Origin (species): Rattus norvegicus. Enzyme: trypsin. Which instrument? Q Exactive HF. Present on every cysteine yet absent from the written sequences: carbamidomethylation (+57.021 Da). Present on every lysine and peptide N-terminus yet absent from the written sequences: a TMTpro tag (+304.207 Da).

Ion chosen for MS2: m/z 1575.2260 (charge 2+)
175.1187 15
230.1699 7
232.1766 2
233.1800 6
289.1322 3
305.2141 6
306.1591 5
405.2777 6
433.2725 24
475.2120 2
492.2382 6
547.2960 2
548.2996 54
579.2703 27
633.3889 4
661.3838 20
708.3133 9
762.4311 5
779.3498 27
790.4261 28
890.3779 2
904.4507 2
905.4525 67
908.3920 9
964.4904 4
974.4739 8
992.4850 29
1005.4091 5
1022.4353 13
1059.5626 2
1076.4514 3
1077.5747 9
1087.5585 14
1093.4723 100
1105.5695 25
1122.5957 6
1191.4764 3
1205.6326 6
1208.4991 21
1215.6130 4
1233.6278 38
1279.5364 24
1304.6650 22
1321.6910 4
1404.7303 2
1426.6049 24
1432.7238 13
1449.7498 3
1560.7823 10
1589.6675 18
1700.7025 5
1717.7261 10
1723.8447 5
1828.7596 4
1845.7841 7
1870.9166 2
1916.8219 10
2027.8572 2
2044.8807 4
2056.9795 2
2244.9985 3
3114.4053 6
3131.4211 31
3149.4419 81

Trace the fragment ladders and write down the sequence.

The precursor is at m/z 1575.2260, its charge is 2+, and its neutral mass is 3148.437 Da.

y-ion series, C-terminus onward, starting at 19.018 (water plus a proton):
y1 175.1187: +156.1009 = R
y2 306.1591: +131.0404 = M
y3 492.2382: +186.0791 = W
y4 579.2703: +87.0321 = S
y5 708.3133: +129.0430 = E
y6 779.3498: +71.0365 = A
y7 908.3920: +129.0422 = E
y8 1022.4353: +114.0433 = N
y9 1093.4723: +71.0370 = A
y10 1208.4991: +115.0268 = D
y11 1279.5364: +71.0373 = A
y12 1426.6049: +147.0685 = F
y13 1589.6675: +163.0626 = Y
y14 1717.7261: +128.0586 = Q
y15 1845.7841: +128.0580 = Q
y16 1916.8219: +71.0378 = A
y17 2044.8807: +128.0588 = Q
y19 2244.9985: +200.1178 = tentatively L/I + S, or T + V, order unknown
Last y ion to whole peptide (MH+): 904.45 = an open gap

b series, N-terminal end first, starting from the mass of a proton (1.007):
b1 433.2725: +432.2652 = Q with the terminal +304.21
b2 548.2996: +115.0271 = D
b3 661.3838: +113.0842 = L/I
b4 790.4261: +129.0423 = E
b5 905.4525: +115.0264 = D
b6 992.4850: +87.0325 = S
b7 1105.5695: +113.0845 = L/I
b8 1233.6278: +128.0583 = Q
b9 1304.6650: +71.0372 = A
b10 1432.7238: +128.0588 = Q
b11 1560.7823: +128.0585 = Q
b12 1723.8447: +163.0624 = Y
b13 1870.9166: +147.0719 = F
b ion 2056.9795: +186.0629 = tentatively W, or A + D, or E + G, order unknown

The matching sequence is QDLEDSLQAQQYFADANEAESWMR, which has a calculated mass of 3148.437 Da. Caveat: nothing in these steps tells L from I.

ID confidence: 99%
Labelled peaks:
- 1093.4723: y9
- 3149.4419: p
- 905.4525: b5
- 548.2996: b2
- 1233.6278: b8
- 992.4850: b6
- 790.4261: b4
- 579.2703: y4
- 779.3498: y6
- 1105.5695: b7
- 433.2725: b1
- 1426.6049: y12
- 1279.5364: y11
- 1304.6650: b9
- 1208.4991: y10
- 661.3838: b3
- 1589.6675: y13
- 175.1187: y1
- 1087.5585: b7-H2O
- 1432.7238: b10
- 1022.4353: y8
- 1916.8219: y16
- 1717.7261: y14
- 1560.7823: b11
- 908.3920: y7
- 708.3133: y5
- 1077.5747: a7
- 974.4739: b6-H2O
- 1845.7841: y15
- 492.2382: y3
- 1205.6326: a8
- 305.2141: whole tag
- 405.2777: a1
- 1723.8447: b12
- 306.1591: y2
- 762.4311: a4
- 1700.7025: y14-NH3
- 1005.4091: y8-NH3
- 633.3889: a3
- 2044.8807: y17
- 1215.6130: b8-H2O
- 964.4904: a6
- 1828.7596: y15-NH3
- 2244.9985: y19
- 289.1322: y2-NH3
- 1191.4764: y10-NH3
- 1076.4514: y9-NH3
- 890.3779: y7-H2O
- 1870.9166: b13
- 2056.9795: b15
- 2027.8572: y17-NH3
- 1404.7303: a10
- 475.2120: y3-NH3